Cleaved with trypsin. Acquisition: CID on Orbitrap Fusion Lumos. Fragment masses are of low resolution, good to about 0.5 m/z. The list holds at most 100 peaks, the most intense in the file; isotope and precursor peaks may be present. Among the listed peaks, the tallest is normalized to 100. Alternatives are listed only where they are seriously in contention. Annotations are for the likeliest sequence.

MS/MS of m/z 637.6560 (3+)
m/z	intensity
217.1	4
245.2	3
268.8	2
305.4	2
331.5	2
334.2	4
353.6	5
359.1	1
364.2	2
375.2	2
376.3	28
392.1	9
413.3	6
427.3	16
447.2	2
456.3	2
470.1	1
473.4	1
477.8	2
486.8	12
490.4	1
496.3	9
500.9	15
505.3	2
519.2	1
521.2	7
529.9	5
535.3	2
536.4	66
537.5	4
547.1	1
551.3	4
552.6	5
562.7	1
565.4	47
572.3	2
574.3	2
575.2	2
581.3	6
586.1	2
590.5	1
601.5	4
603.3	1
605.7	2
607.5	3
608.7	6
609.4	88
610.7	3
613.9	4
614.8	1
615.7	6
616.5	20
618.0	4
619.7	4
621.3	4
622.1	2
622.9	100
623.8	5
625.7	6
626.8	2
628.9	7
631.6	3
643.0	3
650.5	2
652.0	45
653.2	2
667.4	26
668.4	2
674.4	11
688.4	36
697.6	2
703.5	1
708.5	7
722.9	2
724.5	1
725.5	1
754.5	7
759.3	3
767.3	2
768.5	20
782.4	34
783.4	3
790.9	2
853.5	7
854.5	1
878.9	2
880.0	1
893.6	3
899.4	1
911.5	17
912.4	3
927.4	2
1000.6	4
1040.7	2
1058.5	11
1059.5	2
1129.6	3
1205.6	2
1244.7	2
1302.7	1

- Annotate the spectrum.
  y1 (376.3), y2 (536.4), y2²⁺ (268.8), y3 (667.4), y4 (782.4), y4²⁺ (392.1), y5 (911.5), y6 (1058.5), y6²⁺ (529.9), y7 (1205.6), y8²⁺ (652.0), y9²⁺ (708.5), b2 (496.3), b3 (609.4), b5 (853.5), b5²⁺ (427.3), b6 (1000.6), b6²⁺ (500.9), b7 (1129.6), b7²⁺ (565.4), b8 (1244.7), b8²⁺ (622.9), b9²⁺ (688.4), a3 (581.3), y2 13C (537.5), y3 13C (668.4), y4 13C (783.4), b5 13C (854.5), y5 13C (912.4), y6 13C (1059.5)

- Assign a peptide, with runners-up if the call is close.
  (tmt)-EHIPFFEDMC(cam)K(tmt)
Certainty: 99%
Next best: none in contention

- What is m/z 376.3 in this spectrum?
  What appears at m/z 376.3 is y1, namely the last residue (K), charge 1+.

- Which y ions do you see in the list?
  y1, y2, y3, y4, y5, y6, y7, y8 and y9.

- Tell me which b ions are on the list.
  b2, b3, b5, b6, b7, b8 and b9.